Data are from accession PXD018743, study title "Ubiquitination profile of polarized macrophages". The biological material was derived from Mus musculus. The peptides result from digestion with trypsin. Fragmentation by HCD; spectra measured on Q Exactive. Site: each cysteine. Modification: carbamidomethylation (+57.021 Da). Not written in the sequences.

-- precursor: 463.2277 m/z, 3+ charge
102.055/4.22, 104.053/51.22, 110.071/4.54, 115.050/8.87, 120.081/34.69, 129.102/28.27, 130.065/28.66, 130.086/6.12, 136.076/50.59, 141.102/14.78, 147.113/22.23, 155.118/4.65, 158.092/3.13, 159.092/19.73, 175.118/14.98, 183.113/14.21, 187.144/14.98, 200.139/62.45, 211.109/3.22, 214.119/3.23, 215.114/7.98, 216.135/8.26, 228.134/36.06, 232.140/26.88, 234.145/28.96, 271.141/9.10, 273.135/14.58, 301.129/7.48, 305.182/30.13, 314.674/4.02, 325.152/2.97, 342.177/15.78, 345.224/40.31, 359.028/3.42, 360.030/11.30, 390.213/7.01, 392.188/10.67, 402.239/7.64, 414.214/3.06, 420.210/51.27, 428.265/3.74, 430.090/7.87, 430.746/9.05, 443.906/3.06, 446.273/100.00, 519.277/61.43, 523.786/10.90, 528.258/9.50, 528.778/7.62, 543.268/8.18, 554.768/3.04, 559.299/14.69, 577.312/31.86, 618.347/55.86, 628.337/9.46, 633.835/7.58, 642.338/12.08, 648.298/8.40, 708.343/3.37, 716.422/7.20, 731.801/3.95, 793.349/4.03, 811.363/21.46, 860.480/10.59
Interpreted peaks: [(102.055, "immonium E"), (104.053, "immonium M"), (120.081, "immonium F"), (136.076, "immonium Y"), (158.092, "y1-NH3"), (175.118, "y1"), (215.114, "y2-NH3"), (232.140, "y2"), (345.224, "y3"), (390.213, "b2"), (428.265, "y4-H2O"), (446.273, "y4"), (559.299, "y5-H2O"), (577.312, "y5"), (648.298, "b4"), (793.349, "b5-H2O"), (811.363, "b5")]
Proposed peptides:
1. FK[GG]EEYMTLGR (0.99)
Molecular formula: C61H94N16O19S | Calculated monoisotopic mass: 1386.6602 Da | Matched intensity: 37% | Bond coverage: 7 of 9 | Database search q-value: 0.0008 | Organism: Mus musculus | Observed mass: 1386.661 Da | Order taken from the database: F1-K2